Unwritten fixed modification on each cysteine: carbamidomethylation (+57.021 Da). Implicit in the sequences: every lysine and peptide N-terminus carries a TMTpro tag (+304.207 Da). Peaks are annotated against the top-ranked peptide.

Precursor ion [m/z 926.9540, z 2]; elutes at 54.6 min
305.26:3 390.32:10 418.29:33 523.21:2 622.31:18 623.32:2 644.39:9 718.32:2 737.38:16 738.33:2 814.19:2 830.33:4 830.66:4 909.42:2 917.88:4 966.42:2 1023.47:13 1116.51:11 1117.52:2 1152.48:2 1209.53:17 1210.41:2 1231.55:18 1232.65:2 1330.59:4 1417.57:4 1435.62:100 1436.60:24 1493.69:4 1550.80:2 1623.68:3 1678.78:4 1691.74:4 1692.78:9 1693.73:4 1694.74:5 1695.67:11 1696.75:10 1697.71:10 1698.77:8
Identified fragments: {"y5": 523.21, "y6": 622.31, "y7": 737.38, "y9": 909.42, "y10": 966.42, "y11": 1023.47, "y12": 1152.48, "y13": 1209.53, "y15": 1435.62, "y15++": 718.32, "b1": 418.29, "b3": 644.39, "b5": 830.33, "b9": 1116.51, "b10": 1231.55, "b11": 1330.59, "b12": 1493.69, "b13": 1550.80, "b15": 1678.78, "y15-H2O": 1417.57, "a1": 390.32, "precursor-H2O++": 917.88, "y6 isotope": 623.32, "y7 isotope": 738.33, "b9 isotope": 1117.52, "y13 isotope": 1210.41, "b10 isotope": 1232.65, "y15 isotope": 1436.60}
Proposed sequence: LPEGEGGGDDVYGGAR
How sure: near certain, 99%
Mods: only the fixed ones
Molecular formula: C72[13C]7H122N20[15N]2O29
Theoretical neutral mass: 1851.8924 Da
Explained intensity: 81%
Bond coverage: 12 of 15
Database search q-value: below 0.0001
From protein: Membrane protein (KY5_3837, A0A291QBM4)
Neutral mass: 1851.893 Da
Order not fixed by the main ion series: P2-E3, G8-D9, G14-A15

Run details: Sample organism: Streptomyces formicae. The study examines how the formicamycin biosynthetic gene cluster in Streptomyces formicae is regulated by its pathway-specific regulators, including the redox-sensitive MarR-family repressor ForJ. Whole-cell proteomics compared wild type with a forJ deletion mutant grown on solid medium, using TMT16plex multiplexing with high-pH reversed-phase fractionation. Experimental condition: material: whole-cell biomass; medium: SFM agar; time: 5 days growth. Protease for the digest: trypsin. Recorded with CID fragmentation (instrument: Orbitrap Eclipse). Expect fragment mass errors of up to 0.5 m/z.